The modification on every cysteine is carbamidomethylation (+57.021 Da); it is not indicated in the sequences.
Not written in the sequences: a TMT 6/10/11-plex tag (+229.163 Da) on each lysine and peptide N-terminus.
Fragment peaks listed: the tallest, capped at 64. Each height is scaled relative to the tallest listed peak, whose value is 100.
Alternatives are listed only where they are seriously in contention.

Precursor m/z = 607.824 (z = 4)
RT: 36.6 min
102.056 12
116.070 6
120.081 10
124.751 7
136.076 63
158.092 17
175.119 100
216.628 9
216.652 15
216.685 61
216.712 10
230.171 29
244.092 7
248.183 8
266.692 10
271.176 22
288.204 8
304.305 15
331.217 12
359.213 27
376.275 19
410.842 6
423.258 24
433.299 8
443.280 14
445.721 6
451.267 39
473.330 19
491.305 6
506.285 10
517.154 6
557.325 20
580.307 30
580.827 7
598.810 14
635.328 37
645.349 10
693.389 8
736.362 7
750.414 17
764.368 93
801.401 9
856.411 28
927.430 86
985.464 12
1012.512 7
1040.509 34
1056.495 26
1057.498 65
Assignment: GGVNEDQPLESLDPTDKR 99%
Modified residues: only the fixed ones
Molecular formula: C97[13C]8H172N26[15N]2O37
Calculated monoisotopic mass: 2427.2647 Da
Bond coverage: 9 of 17
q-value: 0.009
Precursor neutral mass: 2427.267 Da
Peak assignments:
102.056 12 Imm-E
116.070 6 ?
120.081 10 ?
124.751 7 ?
136.076 63 ?
158.092 17 y(1)-17
175.119 100 y(1)
216.628 9 ?
216.652 15 ?
216.685 61 ?
216.712 10 ?
230.171 29 tag ion
244.092 7 ?
248.183 8 ?
266.692 10 y(2)^2
271.176 22 ?
288.204 8 ?
304.305 15 ?
331.217 12 ?
359.213 27 ?
376.275 19 ?
410.842 6 ?
423.258 24 y(5)^2
433.299 8 ?
443.280 14 b(3)
445.721 6 ?
451.267 39 ?
473.330 19 ?
491.305 6 ?
506.285 10 ?
517.154 6 ?
557.325 20 b(4)
580.307 30 ?
580.827 7 y(8)^2
598.810 14 ?
635.328 37 ?
645.349 10 y(9)^2
693.389 8 ?
736.362 7 ?
750.414 17 y(11)^2
764.368 93 ?
801.401 9 b(6)
856.411 28 ?
927.430 86 ?
985.464 12 ?
1012.512 7 ?
1040.509 34 ?
1056.495 26 ?
1057.498 65 ?
Probable second peptide in the scan: EFEEYIR, charge 2, m/z 607.82; its peaks: 288.204 is y(2); 451.267 is y(3); 506.285 is b(2); 580.307 is y(4); 635.328 is b(3); 764.368 is b(4); 927.430 is b(5); 1040.509 is b(6)

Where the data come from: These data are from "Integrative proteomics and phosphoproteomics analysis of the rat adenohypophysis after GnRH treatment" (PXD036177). Species: Rattus norvegicus. Recorded for this sample: material: adenohypophysis; multiplexed conditions: negative control and GnRH (gonadorelin) treated. Proteolytic enzyme: trypsin. Fragmentation was carried out by HCD, with Q Exactive HF as the instrument.